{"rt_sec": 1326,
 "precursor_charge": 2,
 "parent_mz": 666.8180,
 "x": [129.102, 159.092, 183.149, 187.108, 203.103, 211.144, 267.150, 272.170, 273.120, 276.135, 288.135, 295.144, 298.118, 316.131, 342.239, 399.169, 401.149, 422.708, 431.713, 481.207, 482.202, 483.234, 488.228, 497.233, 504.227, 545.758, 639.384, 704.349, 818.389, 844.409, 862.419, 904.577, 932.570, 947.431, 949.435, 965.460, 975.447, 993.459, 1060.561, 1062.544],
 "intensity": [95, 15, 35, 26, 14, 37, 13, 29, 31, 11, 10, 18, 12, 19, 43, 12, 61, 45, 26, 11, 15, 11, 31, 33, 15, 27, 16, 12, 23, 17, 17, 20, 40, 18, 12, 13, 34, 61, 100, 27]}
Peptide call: TGNLEGEKPMWA (confidence 90%)
PTMs: none; Chemical formula: C58H89N15O19S; Intensity explained: 13%; Backbone bonds with an ion: 5 of 11; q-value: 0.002; Peptide ends: one end was not made by the enzyme; Order not fixed by the main ion series: T1-N3, G6-K8, P9-M10, W11-A12
Annotated peaks:
159.092 imm W
273.120 b3+
276.135 y2+
497.233 b5-H2O+
504.227 y4+
818.389 y7+
947.431 y8+

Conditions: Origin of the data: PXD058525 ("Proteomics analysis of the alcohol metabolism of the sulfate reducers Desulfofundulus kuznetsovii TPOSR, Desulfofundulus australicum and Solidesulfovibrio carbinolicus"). Conditions of this sample: organism: Desulfofundulus kuznetsovii; strain: TPOSR; material: cells; genotype: wild type; treatment: electron donor: lactate (control); dose: 20 mM; time: mid-exponential phase; setting: 55 °C. Cleavage enzyme: trypsin. Peptides were fragmented with HCD and the spectra were recorded on Orbitrap Exploris 480.